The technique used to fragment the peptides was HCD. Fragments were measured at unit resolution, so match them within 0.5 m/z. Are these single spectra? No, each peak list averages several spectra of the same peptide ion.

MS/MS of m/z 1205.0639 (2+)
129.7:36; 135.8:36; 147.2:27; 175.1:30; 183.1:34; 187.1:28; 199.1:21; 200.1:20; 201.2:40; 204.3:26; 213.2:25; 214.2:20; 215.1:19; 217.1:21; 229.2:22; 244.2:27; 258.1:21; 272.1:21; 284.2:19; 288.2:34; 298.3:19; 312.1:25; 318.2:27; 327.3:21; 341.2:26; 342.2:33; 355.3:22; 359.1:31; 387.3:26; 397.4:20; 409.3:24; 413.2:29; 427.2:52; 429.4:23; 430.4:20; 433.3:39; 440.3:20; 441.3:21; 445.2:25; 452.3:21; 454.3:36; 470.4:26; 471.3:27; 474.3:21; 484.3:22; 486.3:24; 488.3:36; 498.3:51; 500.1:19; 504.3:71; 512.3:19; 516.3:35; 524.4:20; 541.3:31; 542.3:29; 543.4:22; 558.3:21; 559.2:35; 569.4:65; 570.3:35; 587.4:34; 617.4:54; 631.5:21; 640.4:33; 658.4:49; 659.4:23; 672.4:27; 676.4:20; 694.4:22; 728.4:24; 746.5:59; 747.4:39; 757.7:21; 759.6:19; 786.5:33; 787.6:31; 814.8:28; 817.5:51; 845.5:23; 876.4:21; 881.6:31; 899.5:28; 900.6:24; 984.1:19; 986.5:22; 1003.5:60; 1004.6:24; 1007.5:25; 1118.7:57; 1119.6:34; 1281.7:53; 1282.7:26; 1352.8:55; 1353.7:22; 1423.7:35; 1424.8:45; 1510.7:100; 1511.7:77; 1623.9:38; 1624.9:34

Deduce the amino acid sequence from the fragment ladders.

The precursor has m/z 1205.0639 and charge 2+, which gives a neutral mass of 2408.113 Da.

y ions, from the C-terminus, starting at water plus a proton (19.018):
y1 147.2: +128.2 = K/Q
y2 204.3: +57.1 = G
y3 318.2: +113.9 = N
y4 433.3: +115.1 = D
y5 504.3: +71.0 = A
y6 617.4: +113.1 = L/I
y7 746.5: +129.1 = E
y8 817.5: +71.0 = A
y9 1003.5: +186.0 = W
y10 1118.7: +115.2 = D
y11 1281.7: +163.0 = Y
y12 1352.8: +71.1 = A
y13 1423.7: +70.9 = A
y14 1510.7: +87.0 = S
y15 1623.9: +113.2 = L/I
How far from the last y ion to MH+? 785.2 = an unresolved gap

b fragments, read from the N-terminus, starting with one proton (1.007):
b2 229.2: +228.2 = maybe D + L/I, or E + V, or M + P, or N + N; order not shown
b4 445.2: +216.0 = maybe C + L/I, or D + T, or E + S; order not shown
b5 516.3: +71.1 = A
b6 587.4: +71.1 = A
b7 658.4: +71.0 = A
b8 786.5: +128.1 = K/Q
b9 899.5: +113.0 = L/I
b10 986.5: +87.0 = S

Putting the steps together: [gap 228.2][gap 216.0]AAA(K/Q)LSAAYDWAELADNG(K/Q). This is not a full sequence. Each L may be isoleucine.

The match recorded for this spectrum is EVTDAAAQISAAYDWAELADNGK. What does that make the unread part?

The gap of 228.2 is EV, calculated 228.111.
The gap of 216.0 is TD, calculated 216.075.
Total: 2408.113 Da calculated, 2408.113 Da from the precursor.

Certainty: secure, 99%
Fragment annotation:
mz,ion
147.2,y1
187.1,y2-NH3
201.2,a2
204.3,y2
229.2,b2
318.2,y3
427.2,b4-H2O
433.3,y4
445.2,b4
486.3,y5-H2O
498.3,b5-H2O
504.3,y5
516.3,b5
569.4,b6-H2O
587.4,b6
617.4,y6
640.4,b7-H2O
658.4,b7
659.4,b7 13C
746.5,y7
786.5,b8
817.5,y8
881.6,b9-H2O
899.5,b9
986.5,b10
1003.5,y9
1004.6,y9 13C
1118.7,y10
1119.6,y10 13C
1281.7,y11
1282.7,y11 13C
1352.8,y12
1353.7,y12 13C
1423.7,y13
1510.7,y14
1511.7,y14 13C
1623.9,y15
1624.9,y15 13C